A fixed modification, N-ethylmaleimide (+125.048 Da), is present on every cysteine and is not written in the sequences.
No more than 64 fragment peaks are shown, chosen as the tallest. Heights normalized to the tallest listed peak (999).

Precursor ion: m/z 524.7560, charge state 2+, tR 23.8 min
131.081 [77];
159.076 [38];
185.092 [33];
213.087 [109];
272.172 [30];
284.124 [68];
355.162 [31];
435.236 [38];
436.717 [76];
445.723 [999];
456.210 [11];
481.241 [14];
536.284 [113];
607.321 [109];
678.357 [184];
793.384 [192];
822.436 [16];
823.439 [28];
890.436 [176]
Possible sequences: {"SAPDAATYPR": 0.99}
Elemental formula: C45H69N13O16 | Calculated mass: 1047.4985 Da | Error: -1.0 ppm | Explained intensity: 98% | Bonds covered: 8 of 9 | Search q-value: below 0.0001 | Precursor neutral mass: 1047.497 Da | Order not shown by the fragments: P9-R10
What each peak is: 272.172 -> y_2 | 435.236 -> y_3 | 536.284 -> y_4 | 607.321 -> y_5 | 678.357 -> y_6 | 793.384 -> y_7 | 890.436 -> y_8 | 445.723 -> y_8++ | 481.241 -> y_9++ | 159.076 -> b_2 | 436.717 -> y_8-H2O++ | 131.081 -> a_2 | 185.092 -> int(PD-CO) | 213.087 -> int(PD) | 284.124 -> int(APD) | 355.162 -> int(APDA) | 456.210 -> int(PDAAT)

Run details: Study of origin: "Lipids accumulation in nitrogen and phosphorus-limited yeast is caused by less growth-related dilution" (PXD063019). Species in the dataset: Yarrowia lipolytica and Rhodotorula toruloides. Experimental condition: strain: IFO0880; material: cells; method: label-free data-dependent acquisition, Orbitrap Fusion Lumos. Proteins were subjected to digestion with trypsin. MS/MS fragmentation: HCD.